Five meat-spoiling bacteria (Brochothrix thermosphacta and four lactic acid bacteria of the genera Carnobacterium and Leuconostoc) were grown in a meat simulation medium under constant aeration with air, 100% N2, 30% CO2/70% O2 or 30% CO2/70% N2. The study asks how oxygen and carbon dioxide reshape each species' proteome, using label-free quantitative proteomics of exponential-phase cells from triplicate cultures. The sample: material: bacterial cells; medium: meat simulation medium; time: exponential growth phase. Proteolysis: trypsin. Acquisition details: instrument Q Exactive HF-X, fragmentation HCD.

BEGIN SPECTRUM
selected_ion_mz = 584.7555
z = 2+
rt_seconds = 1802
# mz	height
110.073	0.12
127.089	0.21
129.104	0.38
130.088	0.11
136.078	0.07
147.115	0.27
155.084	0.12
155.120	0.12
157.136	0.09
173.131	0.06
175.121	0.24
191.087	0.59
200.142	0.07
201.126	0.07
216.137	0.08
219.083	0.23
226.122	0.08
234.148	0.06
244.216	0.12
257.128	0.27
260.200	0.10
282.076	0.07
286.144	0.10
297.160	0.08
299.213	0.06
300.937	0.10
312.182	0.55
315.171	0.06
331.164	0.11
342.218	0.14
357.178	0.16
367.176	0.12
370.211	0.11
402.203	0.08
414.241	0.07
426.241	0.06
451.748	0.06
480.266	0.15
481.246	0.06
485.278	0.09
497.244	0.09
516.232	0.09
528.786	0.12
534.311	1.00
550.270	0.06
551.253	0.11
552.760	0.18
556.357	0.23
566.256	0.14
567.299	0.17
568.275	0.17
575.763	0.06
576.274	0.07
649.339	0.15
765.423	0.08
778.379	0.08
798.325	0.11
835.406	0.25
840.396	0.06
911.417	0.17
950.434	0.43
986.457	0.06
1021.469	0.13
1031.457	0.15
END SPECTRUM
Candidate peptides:
1. M(ox)AN(deam)GEDPYVR - 0.99
Elemental formula: C48H73N13O19S | Error: +8.4 ppm | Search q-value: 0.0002
Annotation: 136.078 = imm(Y); 155.084 = b2-CH4SO; 175.121 = y1; 191.087 = a2; 219.083 = b2; 534.311 = y4; 552.760 = precursor-CH4SO^2; 649.339 = y5; 778.379 = y6; 835.406 = y7; 950.434 = y8; 1021.469 = y9